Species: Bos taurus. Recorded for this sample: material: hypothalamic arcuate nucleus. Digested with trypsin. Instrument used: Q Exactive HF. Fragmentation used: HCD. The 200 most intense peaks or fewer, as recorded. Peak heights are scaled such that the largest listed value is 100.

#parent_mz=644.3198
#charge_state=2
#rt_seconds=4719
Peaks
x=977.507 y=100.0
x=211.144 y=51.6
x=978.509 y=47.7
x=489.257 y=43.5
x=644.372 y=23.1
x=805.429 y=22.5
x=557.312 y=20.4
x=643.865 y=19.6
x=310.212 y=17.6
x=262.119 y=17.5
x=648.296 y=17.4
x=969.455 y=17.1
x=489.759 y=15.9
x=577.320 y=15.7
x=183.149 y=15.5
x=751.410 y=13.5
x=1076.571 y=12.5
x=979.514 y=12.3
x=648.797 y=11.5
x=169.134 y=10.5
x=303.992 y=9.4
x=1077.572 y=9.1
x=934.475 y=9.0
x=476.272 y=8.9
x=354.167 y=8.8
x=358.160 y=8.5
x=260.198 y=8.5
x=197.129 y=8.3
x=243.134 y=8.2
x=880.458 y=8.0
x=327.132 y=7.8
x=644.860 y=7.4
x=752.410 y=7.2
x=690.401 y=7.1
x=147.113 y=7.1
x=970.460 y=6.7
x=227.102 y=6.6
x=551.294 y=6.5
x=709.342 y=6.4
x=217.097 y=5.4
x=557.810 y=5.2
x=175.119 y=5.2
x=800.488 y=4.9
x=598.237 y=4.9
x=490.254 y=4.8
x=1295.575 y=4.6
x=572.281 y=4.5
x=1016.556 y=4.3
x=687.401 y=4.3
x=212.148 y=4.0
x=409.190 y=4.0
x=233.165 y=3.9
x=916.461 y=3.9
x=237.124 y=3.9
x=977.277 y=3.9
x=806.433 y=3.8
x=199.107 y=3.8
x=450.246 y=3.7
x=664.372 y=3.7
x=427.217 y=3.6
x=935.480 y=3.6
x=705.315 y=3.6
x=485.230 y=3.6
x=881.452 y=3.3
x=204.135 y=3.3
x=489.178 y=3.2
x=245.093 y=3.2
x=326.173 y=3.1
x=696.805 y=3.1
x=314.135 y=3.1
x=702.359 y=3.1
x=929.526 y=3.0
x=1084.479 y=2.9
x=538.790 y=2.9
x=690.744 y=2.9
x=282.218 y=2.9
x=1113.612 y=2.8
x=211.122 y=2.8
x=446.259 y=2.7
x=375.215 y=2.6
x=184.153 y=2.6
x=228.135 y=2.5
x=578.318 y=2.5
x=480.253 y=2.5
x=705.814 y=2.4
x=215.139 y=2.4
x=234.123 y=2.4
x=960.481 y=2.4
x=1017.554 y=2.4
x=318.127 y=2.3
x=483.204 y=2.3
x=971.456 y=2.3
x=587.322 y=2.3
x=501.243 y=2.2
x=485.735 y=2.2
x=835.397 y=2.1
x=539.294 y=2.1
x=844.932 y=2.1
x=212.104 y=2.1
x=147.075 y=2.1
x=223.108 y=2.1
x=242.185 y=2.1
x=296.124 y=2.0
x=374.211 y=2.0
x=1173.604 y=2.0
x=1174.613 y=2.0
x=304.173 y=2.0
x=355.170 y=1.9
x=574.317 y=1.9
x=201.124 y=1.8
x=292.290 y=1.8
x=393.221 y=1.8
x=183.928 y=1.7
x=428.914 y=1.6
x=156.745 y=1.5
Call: [-17.0265]-QELEDLTTDIK, very high
Molecular formula: C55H90N12O23; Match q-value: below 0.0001; Species: Bos taurus
Annotation: 147.11: y1, 242.19: y2-H2O, 260.20: y2, 326.17: a3, 354.17: b3, 355.17: b3 isotope, 476.27: y4, 483.20: b4, 577.32: y5, 598.24: b5, 690.40: y6, 805.43: y7, 806.43: y7 isotope, 916.46: y8-H2O, 934.48: y8, 935.48: y8 isotope
Probable second peptide in the scan: LPVPESITGFAR (2+), giving 175.12: y1, 211.14: b2, 310.21: b3, 450.25: y4, 551.29: y5, 751.41: y7, 880.46: y8, 977.51: y9, 1076.57: y10